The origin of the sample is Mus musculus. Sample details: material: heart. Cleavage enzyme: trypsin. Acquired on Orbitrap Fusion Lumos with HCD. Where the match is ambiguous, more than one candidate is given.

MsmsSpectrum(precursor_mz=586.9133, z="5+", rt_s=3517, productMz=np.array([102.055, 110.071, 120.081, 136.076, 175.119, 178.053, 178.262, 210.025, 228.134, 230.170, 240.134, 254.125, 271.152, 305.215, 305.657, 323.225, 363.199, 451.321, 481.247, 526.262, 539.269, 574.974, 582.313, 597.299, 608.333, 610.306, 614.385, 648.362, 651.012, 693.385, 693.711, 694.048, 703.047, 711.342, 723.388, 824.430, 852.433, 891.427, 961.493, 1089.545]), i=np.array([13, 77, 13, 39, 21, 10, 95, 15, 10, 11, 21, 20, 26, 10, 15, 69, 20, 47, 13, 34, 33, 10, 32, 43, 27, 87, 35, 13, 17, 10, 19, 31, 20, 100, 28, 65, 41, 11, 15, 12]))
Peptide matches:
  NRPGNALEK[TMTpro]EVESIGAHLNAYSTR | 0.99
Modified residues: a TMTpro tag on K9 | Precursor mass error: -1.0 ppm | Explained intensity: 67% | Backbone bonds with an ion: 13 of 23 | Organism: Mus musculus
Assigned peaks:
- 711.342: y(6)
- 610.306: b(6)
- 110.071: immonium H
- 824.430: y(7)
- 597.299: y(5)
- 852.433: b(8)
- 136.076: immonium Y
- 526.262: y(4)
- 539.269: b(5)
- 582.313: a(6)
- 694.048: y(16)(3+)+i
- 723.388: b(7)
- 271.152: b(2)
- 175.119: y(1)
- 703.047: b(17)(3+)
- 254.125: b(2)-NH3
- 363.199: y(3)
- 693.711: y(16)(3+)
- 961.493: y(8)
- 305.657: b(6)(2+)
- 481.247: y(8)(2+)
- 102.055: immonium E
- 1089.545: y(10)
- 228.134: int LN
- 305.215: cleaved tag